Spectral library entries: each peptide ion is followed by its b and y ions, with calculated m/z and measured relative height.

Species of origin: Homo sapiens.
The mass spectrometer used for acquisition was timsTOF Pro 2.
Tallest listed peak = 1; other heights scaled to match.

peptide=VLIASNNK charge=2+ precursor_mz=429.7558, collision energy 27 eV
261.156: 0.185 "y2"
375.199: 0.097 "y3"
462.231: 0.409 "y4"
533.268: 1.000 "y5"
646.352: 0.398 "y6"
759.436: 0.461 "y7"

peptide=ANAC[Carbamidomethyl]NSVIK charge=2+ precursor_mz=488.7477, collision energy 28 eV
257.124: 0.027 "b3"
359.265: 0.251 "y3"
446.297: 0.435 "y4"
560.340: 0.522 "y5"
618.230: 0.169 "b6"
720.371: 1.000 "y6"
791.408: 0.713 "y7"
905.451: 0.320 "y8"

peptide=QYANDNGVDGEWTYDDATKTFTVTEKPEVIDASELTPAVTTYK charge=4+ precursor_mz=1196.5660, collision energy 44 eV
292.129: 0.566 "b2"
363.166: 0.426 "b3"
512.271: 0.372 "y4"
592.236: 0.302 "b5"
706.279: 0.147 "b6"
779.430: 1.000 "y7"
862.369: 0.411 "b8"
880.477: 0.349 "y8"
977.396: 0.706 "b9"
981.525: 0.527 "y18++"
993.562: 0.465 "y9"
1096.570: 0.644 "y20++"
1122.604: 0.171 "y10"
1146.104: 0.775 "y21++"
1209.636: 0.264 "y11"
1270.162: 0.380 "y23++"
1280.673: 0.535 "y12"
1296.562: 0.752 "b23++"
1347.086: 0.279 "b24++"
1395.700: 0.116 "y13"

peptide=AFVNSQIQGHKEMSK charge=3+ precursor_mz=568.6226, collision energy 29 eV
318.181: 0.749 "b3"
472.735: 0.954 "y8++"
622.323: 0.324 "y5"
636.822: 0.490 "y11++"
693.843: 0.298 "y12++"
743.378: 1.000 "y13++"
759.382: 0.265 "y6"
816.403: 0.464 "y7"
816.912: 0.854 "y14++"
944.462: 0.060 "y8"
945.479: 0.179 "b9"
1057.546: 0.477 "y9"